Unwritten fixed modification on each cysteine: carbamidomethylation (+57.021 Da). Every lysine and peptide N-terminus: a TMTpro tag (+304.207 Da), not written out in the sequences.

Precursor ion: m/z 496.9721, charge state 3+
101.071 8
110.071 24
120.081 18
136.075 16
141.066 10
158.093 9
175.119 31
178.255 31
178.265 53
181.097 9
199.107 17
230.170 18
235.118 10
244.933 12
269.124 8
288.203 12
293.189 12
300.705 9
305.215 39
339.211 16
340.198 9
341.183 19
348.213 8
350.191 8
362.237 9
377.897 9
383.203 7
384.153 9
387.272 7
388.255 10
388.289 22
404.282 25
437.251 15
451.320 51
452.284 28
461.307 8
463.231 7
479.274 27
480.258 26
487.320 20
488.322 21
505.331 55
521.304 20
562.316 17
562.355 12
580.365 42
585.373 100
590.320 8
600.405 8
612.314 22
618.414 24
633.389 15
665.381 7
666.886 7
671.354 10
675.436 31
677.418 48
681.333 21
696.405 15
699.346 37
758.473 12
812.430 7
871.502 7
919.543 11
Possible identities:
#1 VTLGTQPTVLR, 90%
Mods: only the fixed ones
Calculated monoisotopic mass: 1487.8996 Da
Mass error: -3.5 ppm
Explained intensity: 36%
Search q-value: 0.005
Source protein: DNA damage-binding protein 1 (Ddb1, Q3U1J4)
Observed mass: 1487.894 Da
Peaks accounted for:
101.071 → immonium Q
158.093 → y1-NH3
175.119 → y1
288.203 → y2
293.189 → y5++
305.215 → cleaved tag
348.213 → y6-H2O++
387.272 → y3
404.282 → b1
487.320 → b2-H2O
488.322 → y4
505.331 → b2
585.373 → y5
600.405 → b3-H2O
618.414 → b3
675.436 → b4
696.405 → y6-NH3
758.473 → b5-H2O
871.502 → y8

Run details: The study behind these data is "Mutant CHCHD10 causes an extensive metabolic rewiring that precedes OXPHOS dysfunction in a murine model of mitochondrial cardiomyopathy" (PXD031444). Material from Mus musculus was analysed. Sample details: material: heart. The digestion used trypsin. Data were collected with HCD fragmentation on Orbitrap Fusion Lumos.